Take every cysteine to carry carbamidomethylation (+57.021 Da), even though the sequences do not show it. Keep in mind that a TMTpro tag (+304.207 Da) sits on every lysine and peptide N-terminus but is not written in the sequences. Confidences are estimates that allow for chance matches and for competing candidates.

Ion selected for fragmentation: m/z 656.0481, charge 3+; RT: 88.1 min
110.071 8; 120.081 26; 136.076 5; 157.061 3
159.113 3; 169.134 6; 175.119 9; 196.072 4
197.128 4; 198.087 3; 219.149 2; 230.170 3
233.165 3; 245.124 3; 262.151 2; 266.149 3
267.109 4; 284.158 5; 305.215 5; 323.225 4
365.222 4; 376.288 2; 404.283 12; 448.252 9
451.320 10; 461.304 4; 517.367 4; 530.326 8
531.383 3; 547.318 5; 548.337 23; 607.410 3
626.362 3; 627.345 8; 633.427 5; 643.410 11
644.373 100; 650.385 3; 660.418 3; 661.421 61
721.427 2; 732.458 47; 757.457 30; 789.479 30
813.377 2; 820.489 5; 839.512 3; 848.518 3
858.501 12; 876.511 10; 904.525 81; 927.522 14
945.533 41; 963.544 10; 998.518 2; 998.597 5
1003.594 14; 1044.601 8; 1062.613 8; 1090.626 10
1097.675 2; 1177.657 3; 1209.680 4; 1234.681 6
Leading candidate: VGSLAGSSVFLPVSVSR - secure
PTMs: only the fixed ones | Molecular formula: C82[13C]7H149N21[15N]2O26 | Monoisotopic mass: 1965.1220 Da | Error: +0.3 ppm | Bonds covered: 15 of 16 | Neutral mass: 1965.122 Da
Peak identities: 175.12 is y1; 262.15 is y2; 448.25 is y4; 547.32 is y5; 644.37 is y6; 757.46 is y7; 904.53 is y8; 1003.59 is y9; 1090.63 is y10; 1177.66 is y11; 1234.68 is y12; 404.28 is b1; 461.30 is b2; 548.34 is b3; 661.42 is b4; 732.46 is b5; 789.48 is b6; 876.51 is b7; 963.54 is b8; 1062.61 is b9; 1209.68 is b10; 245.12 is y2-NH3; 626.36 is y6-H2O; 627.35 is y6-NH3; 530.33 is b3-H2O; 643.41 is b4-H2O; 858.50 is b7-H2O; 945.53 is b8-H2O; 1044.60 is b9-H2O; 376.29 is a1; 633.43 is a4; 848.52 is a7; 169.13 is internal PV-CO; 197.13 is internal PV; 266.15 is internal PVS-H2O; 284.16 is internal PVS; 120.08 is imm(F); 305.22 is whole tag

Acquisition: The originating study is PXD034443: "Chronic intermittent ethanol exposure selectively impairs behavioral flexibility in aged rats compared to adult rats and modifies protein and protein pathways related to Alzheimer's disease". Species sampled: Rattus norvegicus. Enzymatic digestion was performed using trypsin. Tandem mass spectra were obtained on Q Exactive HF.